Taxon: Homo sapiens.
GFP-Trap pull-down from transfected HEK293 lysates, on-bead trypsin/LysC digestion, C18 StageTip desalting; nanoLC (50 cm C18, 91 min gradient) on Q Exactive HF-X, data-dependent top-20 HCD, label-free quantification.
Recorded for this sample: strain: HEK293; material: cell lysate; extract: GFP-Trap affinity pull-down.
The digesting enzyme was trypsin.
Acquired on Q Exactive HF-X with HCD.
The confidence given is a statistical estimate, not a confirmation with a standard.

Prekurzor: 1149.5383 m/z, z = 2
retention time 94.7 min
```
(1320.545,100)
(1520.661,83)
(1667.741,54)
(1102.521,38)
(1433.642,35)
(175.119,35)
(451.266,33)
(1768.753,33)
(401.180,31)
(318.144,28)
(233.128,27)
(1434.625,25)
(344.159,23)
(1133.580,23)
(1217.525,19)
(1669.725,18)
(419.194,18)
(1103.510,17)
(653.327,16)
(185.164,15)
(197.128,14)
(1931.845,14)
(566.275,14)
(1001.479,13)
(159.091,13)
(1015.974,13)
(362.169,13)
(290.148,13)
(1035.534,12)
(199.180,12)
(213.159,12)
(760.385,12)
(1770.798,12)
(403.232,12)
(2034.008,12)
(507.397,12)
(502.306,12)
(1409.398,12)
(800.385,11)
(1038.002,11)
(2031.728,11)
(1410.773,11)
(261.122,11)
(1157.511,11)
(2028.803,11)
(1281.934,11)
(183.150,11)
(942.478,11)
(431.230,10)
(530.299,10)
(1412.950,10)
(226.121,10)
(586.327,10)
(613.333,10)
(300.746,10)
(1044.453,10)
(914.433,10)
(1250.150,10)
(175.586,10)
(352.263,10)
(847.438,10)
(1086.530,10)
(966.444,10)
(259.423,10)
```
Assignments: [(175.119, "y1"), (185.164, "a2"), (213.159, "b2"), (233.128, "int PY-CO"), (261.122, "int PY"), (318.144, "int GPY"), (344.159, "int PYT-H2O"), (362.169, "int PYT"), (419.194, "int GPYT"), (431.230, "int LGPY"), (451.266, "y3"), (530.299, "b5"), (613.333, "b6-H2O"), (653.327, "y5"), (800.385, "y6"), (847.438, "b8-H2O"), (914.433, "y7"), (966.444, "y16^2"), (1001.479, "y8"), (1102.521, "y9"), (1217.525, "y10"), (1320.545, "y11"), (1433.642, "y12"), (1520.661, "y13"), (1667.741, "y14"), (1768.753, "y15"), (1931.845, "y16")]
Top hit: VLGPYTFSICDTSNFSDYIR
Confidence in the match: firm
Competing matches: none
Precursor error: -2.3 ppm; Share of listed intensity explained: 59%; Cleavages seen: 15 of 19; Protein match: Ubiquitin-like modifier-activating enzyme 1 (UBA1, P22314); Location: 269-288; Protein's organism: Homo sapiens; Observed mass: 2297.062 Da